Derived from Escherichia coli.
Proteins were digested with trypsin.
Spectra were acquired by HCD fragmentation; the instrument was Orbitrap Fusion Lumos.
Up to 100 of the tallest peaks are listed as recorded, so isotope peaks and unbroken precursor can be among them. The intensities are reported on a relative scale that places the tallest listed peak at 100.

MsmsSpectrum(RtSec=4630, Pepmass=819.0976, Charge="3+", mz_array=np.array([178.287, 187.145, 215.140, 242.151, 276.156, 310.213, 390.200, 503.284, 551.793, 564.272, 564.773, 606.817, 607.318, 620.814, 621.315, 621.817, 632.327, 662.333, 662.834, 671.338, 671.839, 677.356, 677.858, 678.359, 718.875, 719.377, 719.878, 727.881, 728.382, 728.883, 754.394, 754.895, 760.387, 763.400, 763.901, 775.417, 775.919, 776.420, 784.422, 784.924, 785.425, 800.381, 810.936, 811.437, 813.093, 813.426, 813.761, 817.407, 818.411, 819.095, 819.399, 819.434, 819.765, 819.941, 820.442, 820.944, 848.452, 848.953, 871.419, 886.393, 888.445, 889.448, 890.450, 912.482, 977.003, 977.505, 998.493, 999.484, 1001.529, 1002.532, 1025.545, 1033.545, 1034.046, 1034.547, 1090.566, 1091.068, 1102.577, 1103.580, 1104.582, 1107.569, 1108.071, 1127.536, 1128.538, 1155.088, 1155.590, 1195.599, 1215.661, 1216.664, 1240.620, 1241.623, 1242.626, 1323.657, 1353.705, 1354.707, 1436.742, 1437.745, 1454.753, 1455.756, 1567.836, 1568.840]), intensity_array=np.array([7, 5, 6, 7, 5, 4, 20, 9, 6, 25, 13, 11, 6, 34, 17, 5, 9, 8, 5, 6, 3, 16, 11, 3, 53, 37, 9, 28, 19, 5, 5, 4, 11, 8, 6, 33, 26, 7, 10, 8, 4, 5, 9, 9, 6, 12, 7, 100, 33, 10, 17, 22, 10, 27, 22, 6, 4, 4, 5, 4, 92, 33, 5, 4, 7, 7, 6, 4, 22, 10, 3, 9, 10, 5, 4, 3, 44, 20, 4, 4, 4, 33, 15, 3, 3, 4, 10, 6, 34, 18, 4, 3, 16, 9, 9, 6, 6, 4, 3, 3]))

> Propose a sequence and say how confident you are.
LQAGERDLDEIITIAGQELNEK
Estimated confidence: almost certain

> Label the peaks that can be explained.
ion	m/z
y7	817.407
y8	888.445
b13-H2O²⁺	718.875
y10	1102.577
b13-H2O²⁺ iso1	719.377
b11²⁺	620.814
b11	1240.620
y7 iso1	818.411
b14-H2O²⁺	775.417
b10	1127.536
y8 iso1	889.448
b13²⁺	727.881
b14-H2O²⁺ iso1	775.919
b10²⁺	564.272
parent³⁺ iso1	819.434
y9	1001.529
y10 iso1	1103.580
y3	390.200
b13²⁺ iso1	728.382
b11 iso1	1241.623
b11²⁺ iso1	621.315
b12²⁺	677.356
b12	1353.705
b10 iso1	1128.538
b10²⁺ iso1	564.773
parent-NH3³⁺	813.426
b12²⁺ iso1	677.858
y6	760.387
y11	1215.661
b19²⁺ iso1	1034.046
parent³⁺ iso2	819.765
b14²⁺	784.422
parent³⁺	819.095
y9 iso1	1002.532
y4	503.284
b12 iso1	1354.707
b19²⁺	1033.545
b13-H2O	1436.742
b15-H2O²⁺	810.936
b13-H2O²⁺ iso2	719.878
b15-H2O²⁺ iso1	811.437
y5	632.327
b14²⁺ iso1	784.924
b14-H2O²⁺ iso2	776.420
b2	242.151
parent-NH3³⁺ iso1	813.761
b18²⁺	977.003
b18²⁺ iso1	977.505
y10²⁺	551.793
internal IT	215.140
b13-H2O iso1	1437.745
b13	1454.753
parent-H2O³⁺	813.093
y11 iso1	1216.664
b9	998.493
y2	276.156
b13²⁺ iso2	728.883
y7-NH3	800.381
b11²⁺ iso2	621.817
internal IT-CO	187.145
b19²⁺ iso2	1034.547
y8-NH3	871.419
y8 iso2	890.450
b16²⁺	848.452
y20²⁺ iso1	1108.071
b13 iso1	1455.756
b20²⁺	1090.566
b14²⁺ iso2	785.425
y10 iso2	1104.582
y20²⁺	1107.569
b16²⁺ iso1	848.953
b11 iso2	1242.626
b17²⁺	912.482
b21²⁺ iso1	1155.590
b12²⁺ iso2	678.359
b14	1567.836
b20²⁺ iso1	1091.068
b21²⁺	1155.088
b14 iso1	1568.840

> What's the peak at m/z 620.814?
It is b11²⁺ at m/z 620.814: the first 11 residues (LQAGERDLDEI), charge 2+.

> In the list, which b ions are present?
b2, b9, b10, b11, b12, b13, b14, b16, b17, b18, b19, b20 and b21.

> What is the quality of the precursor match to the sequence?
Error in ppm: +4.4 (calculated m/z 819.0940).